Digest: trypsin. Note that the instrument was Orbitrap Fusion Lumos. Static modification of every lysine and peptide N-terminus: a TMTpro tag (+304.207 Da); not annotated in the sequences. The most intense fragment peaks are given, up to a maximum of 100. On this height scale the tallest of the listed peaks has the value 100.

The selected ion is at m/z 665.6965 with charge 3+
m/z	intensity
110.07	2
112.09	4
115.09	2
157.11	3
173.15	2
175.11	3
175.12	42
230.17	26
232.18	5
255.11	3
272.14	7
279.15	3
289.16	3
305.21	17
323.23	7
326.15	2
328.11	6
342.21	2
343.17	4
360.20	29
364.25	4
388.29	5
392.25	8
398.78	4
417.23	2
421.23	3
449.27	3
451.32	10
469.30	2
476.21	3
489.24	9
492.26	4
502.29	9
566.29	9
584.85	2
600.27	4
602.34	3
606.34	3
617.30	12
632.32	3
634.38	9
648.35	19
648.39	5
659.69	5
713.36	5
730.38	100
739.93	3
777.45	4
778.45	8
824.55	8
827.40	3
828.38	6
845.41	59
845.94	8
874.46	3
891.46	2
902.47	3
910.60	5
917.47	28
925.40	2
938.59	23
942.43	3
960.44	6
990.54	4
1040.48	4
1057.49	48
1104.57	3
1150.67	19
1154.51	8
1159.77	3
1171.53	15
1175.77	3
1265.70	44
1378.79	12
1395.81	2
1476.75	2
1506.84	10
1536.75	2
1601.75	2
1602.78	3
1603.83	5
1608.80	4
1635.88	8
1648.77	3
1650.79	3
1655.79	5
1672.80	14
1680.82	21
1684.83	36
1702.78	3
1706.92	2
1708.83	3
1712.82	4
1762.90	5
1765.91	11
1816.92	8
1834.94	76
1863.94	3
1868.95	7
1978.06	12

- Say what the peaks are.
  112.09 is Imm-R-NH3; 157.11 is y1-H2O; 175.12 is y1; 272.14 is y2-NH3; 289.16 is y2; 305.21 is cleaved tag; 328.11 is internal PDD; 343.17 is y3-NH3; 360.20 is y3; 364.25 is a1; 392.25 is b1; 489.24 is y4; 600.27 is y5-NH3; 617.30 is y5; 659.69 is prec-H2O³⁺; 713.36 is y6-NH3; 730.38 is y6; 824.55 is b2; 827.40 is y7-H2O; 828.38 is y7-NH3; 845.41 is y7; 902.47 is b11-NH3²⁺; 910.60 is a3; 938.59 is b3; 942.43 is y8-H2O; 960.44 is y8; 1057.49 is y9; 1150.67 is b5; 1154.51 is y10-NH3; 1171.53 is y10; 1265.70 is b6; 1378.79 is b7; 1506.84 is b8; 1603.83 is y11; 1635.88 is b9; 1706.92 is b10

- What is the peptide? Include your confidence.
  SKNPDDLQEANR - confident

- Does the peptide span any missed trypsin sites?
  1 found, after K2.

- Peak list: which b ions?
  b1, b2, b3, b5, b6, b7, b8, b9 and b10.